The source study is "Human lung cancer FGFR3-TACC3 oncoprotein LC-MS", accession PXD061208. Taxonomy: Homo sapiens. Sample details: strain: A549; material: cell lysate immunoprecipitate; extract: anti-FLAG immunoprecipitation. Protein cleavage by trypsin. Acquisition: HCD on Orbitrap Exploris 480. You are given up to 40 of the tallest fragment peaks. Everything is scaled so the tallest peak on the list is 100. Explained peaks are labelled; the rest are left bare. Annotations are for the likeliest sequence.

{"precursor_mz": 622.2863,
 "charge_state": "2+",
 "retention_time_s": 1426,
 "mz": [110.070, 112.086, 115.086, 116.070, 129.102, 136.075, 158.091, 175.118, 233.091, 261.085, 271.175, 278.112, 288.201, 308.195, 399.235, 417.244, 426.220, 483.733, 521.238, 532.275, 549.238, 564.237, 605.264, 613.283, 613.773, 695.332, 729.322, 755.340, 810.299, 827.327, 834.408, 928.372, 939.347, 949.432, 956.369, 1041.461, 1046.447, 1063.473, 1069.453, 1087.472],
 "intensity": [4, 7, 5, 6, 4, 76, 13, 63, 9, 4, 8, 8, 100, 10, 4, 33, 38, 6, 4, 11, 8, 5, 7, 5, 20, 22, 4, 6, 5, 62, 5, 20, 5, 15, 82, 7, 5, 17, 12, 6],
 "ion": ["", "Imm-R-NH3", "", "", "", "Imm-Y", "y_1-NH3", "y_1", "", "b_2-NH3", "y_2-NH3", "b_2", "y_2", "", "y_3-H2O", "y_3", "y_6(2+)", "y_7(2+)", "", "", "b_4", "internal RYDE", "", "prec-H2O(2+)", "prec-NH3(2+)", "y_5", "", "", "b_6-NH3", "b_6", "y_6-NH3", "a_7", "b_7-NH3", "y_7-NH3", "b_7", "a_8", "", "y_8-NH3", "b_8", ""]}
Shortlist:
1) YNDRYDEIR, 99%
Formula: C53H78N16O19
Backbone bonds with an ion: 6 of 8
From protein: Large ribosomal subunit protein eL8 (RPL7A, P62424)
Residues: 226-234
Taxon: Homo sapiens
Precursor neutral mass: 1242.558 Da
Residues the ladder does not order: Y1-N2, Y5-D6